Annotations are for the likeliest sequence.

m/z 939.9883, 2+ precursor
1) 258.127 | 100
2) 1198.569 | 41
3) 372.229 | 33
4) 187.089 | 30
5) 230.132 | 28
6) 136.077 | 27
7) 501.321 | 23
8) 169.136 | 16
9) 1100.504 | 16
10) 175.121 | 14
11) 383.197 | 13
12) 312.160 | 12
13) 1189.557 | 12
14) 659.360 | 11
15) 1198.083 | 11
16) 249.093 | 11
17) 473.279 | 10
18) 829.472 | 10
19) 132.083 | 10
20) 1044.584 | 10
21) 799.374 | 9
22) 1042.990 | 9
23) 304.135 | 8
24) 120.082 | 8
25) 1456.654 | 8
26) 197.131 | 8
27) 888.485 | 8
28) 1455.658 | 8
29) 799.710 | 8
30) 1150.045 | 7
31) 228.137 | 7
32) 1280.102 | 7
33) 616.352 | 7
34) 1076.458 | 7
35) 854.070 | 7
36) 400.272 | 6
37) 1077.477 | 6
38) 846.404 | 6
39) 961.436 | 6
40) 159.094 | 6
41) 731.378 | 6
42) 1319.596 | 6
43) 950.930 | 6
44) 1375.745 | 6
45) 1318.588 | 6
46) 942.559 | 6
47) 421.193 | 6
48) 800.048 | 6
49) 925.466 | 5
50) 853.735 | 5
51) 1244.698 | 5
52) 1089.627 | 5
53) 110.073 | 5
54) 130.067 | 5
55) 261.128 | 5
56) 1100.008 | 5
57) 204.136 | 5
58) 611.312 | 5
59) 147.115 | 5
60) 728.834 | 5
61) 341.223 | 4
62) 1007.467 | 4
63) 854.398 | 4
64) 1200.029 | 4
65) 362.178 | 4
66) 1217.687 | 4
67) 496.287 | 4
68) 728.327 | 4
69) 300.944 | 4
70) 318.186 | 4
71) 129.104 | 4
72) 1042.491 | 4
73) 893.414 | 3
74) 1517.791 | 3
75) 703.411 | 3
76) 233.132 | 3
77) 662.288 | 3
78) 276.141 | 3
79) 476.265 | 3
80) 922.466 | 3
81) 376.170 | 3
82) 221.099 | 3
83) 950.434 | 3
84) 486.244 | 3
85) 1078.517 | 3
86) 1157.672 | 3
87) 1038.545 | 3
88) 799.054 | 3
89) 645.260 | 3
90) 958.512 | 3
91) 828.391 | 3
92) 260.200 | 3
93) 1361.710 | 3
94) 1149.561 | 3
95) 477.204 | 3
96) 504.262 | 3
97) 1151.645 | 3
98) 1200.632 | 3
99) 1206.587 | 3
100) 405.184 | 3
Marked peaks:
147.12 y(1) +K
204.14 y(2) +G
372.23 y(4) +PA
473.28 y(5) +T
659.36 y(6) +W
829.47 y(8) +GI
942.56 y(9) +L
1089.63 y(10) +F
1217.69 y(11) +Q
1517.79 y(14) +DNA
249.09 b(2) +M(ox)T
362.18 b(3) +L
477.20 b(4) +D
662.29 b(6) +NA
129.10 y(1)-H2O
645.26 b(6)-NH3
221.10 a(2)
120.08 Imm-F
159.09 Imm-W
Best match: M(ox)TLDNAQFLGIWTPAGK
Assignment confidence: high, 99%
Could also be: none close
Mods: oxidation on M1 | Elemental formula: C85H131N21O25S | Error: +14.6 ppm | Explained intensity: 17% | Backbone bonds with an ion: 12 of 16 | Measured neutral mass: 1877.962 Da | Residues whose order the peaks leave open: M1-T2, N5-A6, G10-I11, P14-A15
Probably mixed in: SIM(ox)GVMSLGVGQGADVTIK (2+), giving y(2) 260.20, b(4) 405.18, y(7) 703.41, y(9) 888.49, y(11) 1044.58, y(12) 1157.67, y(13) 1244.70, y(14) 1375.75

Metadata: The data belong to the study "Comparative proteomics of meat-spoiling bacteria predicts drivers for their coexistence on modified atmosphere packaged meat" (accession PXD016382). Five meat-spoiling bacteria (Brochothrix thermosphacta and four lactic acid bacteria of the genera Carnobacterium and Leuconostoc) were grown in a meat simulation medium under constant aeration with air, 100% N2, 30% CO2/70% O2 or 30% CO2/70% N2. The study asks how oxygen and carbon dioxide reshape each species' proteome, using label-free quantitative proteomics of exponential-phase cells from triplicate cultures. Conditions of this sample: material: bacterial cells; medium: meat simulation medium; time: exponential growth phase. Proteolytic enzyme: trypsin. Fragmentation by HCD; spectra measured on Q Exactive HF-X.